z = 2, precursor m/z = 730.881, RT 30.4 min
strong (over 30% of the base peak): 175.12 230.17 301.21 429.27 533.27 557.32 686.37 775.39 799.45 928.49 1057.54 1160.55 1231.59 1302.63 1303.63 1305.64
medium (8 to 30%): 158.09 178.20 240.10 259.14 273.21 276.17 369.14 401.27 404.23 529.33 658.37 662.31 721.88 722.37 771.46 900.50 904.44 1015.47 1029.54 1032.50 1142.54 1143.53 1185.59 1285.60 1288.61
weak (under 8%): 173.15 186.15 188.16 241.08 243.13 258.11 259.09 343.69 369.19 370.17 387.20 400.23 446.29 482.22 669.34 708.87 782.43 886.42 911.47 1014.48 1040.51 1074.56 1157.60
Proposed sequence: (+229.16)-AQQELEEQTR
Match probability: 0.99
Other possibilities: -
Modifications: a TMT 6/10/11-plex tag on the N-terminus | Calculated mass: 1459.7470 Da | Intensity explained: 70% | Bond coverage: 9 of 9 | Residues whose order the peaks leave open: none
Ion assignments:
158.09,y1-NH3
175.12,y1
230.17,tag ion
240.10,internal QE-H2O
241.08,internal EE-H2O
243.13,internal EL
258.11,internal QE
259.09,internal EE
259.14,y2-NH3
273.21,a1
276.17,y2
301.21,b1
387.20,y3-NH3
401.27,a2
404.23,y3
429.27,b2
529.33,a3
533.27,y4
557.32,b3
658.37,a4
662.31,y5
669.34,b4-NH3
686.37,b4
721.88,parent-H2O^2
722.37,parent-NH3^2
771.46,a5
775.39,y6
782.43,b5-NH3
799.45,b5
886.42,y7-H2O
900.50,a6
904.44,y7
911.47,b6-NH3
928.49,b6
1014.48,y8-H2O
1015.47,y8-NH3
1029.54,a7
1032.50,y8
1040.51,b7-NH3
1057.54,b7
1142.54,y9-H2O
1143.53,y9-NH3
1157.60,a8
1160.55,y9
1185.59,b8

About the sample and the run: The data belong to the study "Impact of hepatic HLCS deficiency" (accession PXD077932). The biological material was derived from Mus musculus. The proteins underwent trypsin digestion. Data were collected with HCD fragmentation on Orbitrap Fusion Lumos.